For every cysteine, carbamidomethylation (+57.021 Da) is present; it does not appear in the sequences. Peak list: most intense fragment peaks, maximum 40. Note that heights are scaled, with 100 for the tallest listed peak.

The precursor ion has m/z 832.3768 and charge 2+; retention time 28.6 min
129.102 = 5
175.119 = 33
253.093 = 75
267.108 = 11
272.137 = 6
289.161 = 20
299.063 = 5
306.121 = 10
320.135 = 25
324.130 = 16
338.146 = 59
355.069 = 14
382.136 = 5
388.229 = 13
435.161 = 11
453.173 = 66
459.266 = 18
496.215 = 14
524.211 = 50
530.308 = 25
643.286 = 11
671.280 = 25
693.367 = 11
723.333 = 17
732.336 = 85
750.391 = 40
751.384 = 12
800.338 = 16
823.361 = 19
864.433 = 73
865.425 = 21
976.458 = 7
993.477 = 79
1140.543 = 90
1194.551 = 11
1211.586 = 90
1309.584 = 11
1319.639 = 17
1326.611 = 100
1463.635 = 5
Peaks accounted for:
175.119  y1
289.161  y2
388.229  y3
459.266  y4
530.308  y5
693.367  y6
750.391  y7
864.433  y8
993.477  y9
1140.543  y10
1211.586  y11
1326.611  y12
732.336  y13^2+
338.146  b3
453.173  b4
524.211  b5
671.280  b6
272.137  y2-17
976.458  y9-17
1194.551  y11-17
1309.584  y12-17
723.333  y13-18^2+
320.135  b3-18
435.161  b4-18
496.215  a5
643.286  a6
253.093  internal-HD
267.108  internal-EH
324.130  internal-HDA
382.136  internal-EHD
Likeliest peptide: AEHDAFENGYAAVNR
Posterior probability: 0.99
Mods: none; Calculated mass: 1662.7386 Da; Bonds covered: 13 of 14; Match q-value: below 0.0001; Protein's organism: Frankia alni; Observed mass: 1662.739 Da; Residues the ladder does not order: A1-E2

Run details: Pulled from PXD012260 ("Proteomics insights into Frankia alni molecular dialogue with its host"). Derived from Frankia alni ACN14a. Recorded for this sample: strain: ACN14a. Peptides were generated by digestion with trypsin. The instrument used was Q Exactive.